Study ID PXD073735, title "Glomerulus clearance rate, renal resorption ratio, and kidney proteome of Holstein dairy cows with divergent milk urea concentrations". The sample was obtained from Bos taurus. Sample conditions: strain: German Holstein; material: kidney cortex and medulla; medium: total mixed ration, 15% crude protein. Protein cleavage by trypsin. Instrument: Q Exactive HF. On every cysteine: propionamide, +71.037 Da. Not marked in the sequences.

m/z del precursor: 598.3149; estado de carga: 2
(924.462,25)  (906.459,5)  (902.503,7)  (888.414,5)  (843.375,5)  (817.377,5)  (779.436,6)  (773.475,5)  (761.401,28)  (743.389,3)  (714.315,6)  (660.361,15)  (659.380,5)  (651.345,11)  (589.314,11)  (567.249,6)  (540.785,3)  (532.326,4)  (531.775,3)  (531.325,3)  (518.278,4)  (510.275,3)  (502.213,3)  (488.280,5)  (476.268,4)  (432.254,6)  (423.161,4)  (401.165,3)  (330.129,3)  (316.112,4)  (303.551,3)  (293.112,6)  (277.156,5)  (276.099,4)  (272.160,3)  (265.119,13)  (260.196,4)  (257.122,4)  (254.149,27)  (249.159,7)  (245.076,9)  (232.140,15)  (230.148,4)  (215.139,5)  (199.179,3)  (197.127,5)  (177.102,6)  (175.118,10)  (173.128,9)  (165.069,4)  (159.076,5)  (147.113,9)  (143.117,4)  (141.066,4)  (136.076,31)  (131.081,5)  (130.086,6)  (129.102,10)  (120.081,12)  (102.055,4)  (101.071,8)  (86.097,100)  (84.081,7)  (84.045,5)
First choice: GTIYTAAEEIK
Confidence: firm, 99%
PTMs: none | Calculated monoisotopic mass: 1194.6132 Da | Mass error: +1.7 ppm | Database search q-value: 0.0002 | Protein: Hydroxysteroid dehydrogenase-like protein 2 (HSDL2, A4FUZ6) | Position in protein: 52-62 | Organism: Bos taurus | Cleavage: one end was not made by the enzyme
Peak identities: 84.045 Imm-E-H2O, 84.081 Imm-K-NH3, 86.097 Imm-L/I, 102.055 Imm-E, 129.102 y1-H2O, 130.086 y1-NH3, 131.081 a2, 136.076 Imm-Y, 141.066 b2-H2O, 147.113 y1, 159.076 b2, 197.127 internal-TI-H2O, 215.139 internal-TI, 249.159 internal-IY-CO, 254.149 b3-H2O, 260.196 y2, 265.119 internal-YT, 272.160 b3, 277.156 internal-IY, 330.129 internal-AEE, 401.165 internal-AAEE, 510.275 y9-H2O^2, 518.278 y4, 589.314 y5, 660.361 y6, 743.389 y7-H2O, 761.401 y7, 906.459 y8-H2O, 924.462 y8